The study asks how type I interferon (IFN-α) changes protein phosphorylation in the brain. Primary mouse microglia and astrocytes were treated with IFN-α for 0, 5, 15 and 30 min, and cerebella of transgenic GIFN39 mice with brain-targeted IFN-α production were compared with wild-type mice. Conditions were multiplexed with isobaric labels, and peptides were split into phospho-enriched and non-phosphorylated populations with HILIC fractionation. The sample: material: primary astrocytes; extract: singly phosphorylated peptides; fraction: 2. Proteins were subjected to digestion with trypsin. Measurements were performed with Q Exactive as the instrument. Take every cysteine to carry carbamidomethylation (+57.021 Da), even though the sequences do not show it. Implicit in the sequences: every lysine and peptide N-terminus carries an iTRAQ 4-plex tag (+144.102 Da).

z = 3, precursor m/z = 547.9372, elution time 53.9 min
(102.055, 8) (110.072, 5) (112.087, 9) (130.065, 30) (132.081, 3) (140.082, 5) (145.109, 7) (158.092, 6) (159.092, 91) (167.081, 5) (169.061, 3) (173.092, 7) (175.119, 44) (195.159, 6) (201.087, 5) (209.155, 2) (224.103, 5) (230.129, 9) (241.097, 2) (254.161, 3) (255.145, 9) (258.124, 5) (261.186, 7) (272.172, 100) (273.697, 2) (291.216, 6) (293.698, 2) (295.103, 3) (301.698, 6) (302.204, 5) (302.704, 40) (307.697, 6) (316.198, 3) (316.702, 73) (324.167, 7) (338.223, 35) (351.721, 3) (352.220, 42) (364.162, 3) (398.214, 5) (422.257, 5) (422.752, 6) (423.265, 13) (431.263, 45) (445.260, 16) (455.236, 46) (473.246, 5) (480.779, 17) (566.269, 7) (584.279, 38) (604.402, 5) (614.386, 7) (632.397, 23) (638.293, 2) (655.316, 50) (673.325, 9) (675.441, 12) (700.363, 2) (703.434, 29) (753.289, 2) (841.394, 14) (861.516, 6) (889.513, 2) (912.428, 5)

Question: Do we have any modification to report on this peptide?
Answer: Yes, this peptide carries phosphorylation on S10.

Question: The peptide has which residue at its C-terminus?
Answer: Arginine (R)

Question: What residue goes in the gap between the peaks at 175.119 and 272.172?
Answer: The spacing comes out at 97.053. That corresponds to proline (P), residue mass 97.053.

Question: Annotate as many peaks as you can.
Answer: 102.055 [immonium E], 112.087 [immonium R-NH3], 145.109 [tag ion], 158.092 [y1-NH3], 159.092 [immonium W], 173.092 [internal AE-CO], 175.119 [y1], 201.087 [internal AE], 209.155 [b1++], 230.129 [internal AW-CO], 254.161 [y2-H2O], 255.145 [y2-NH3], 258.124 [internal AW], 272.172 [y2], 307.697 [b3-H2O++], 316.702 [b3++], 352.220 [b4++], 398.214 [y4-H3PO4], 445.260 [b5++], 455.236 [y5-H3PO4], 480.779 [b6++], 584.279 [y6-H3PO4], 604.402 [a3], 614.386 [b3-H2O], 632.397 [b3], 655.316 [y7-H3PO4], 675.441 [a4], 703.434 [b4], 753.289 [y7], 841.394 [y8-H3PO4], 861.516 [a5], 889.513 [b5], 912.428 [y9-H3PO4]

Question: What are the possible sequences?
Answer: KSQAWAEGGS[+79.9663]PR [confident]

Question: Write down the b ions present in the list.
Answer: b1, b3, b4, b5 and b6.

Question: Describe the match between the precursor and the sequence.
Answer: The mass error is -1.1 ppm, as the calculated m/z is 547.9378.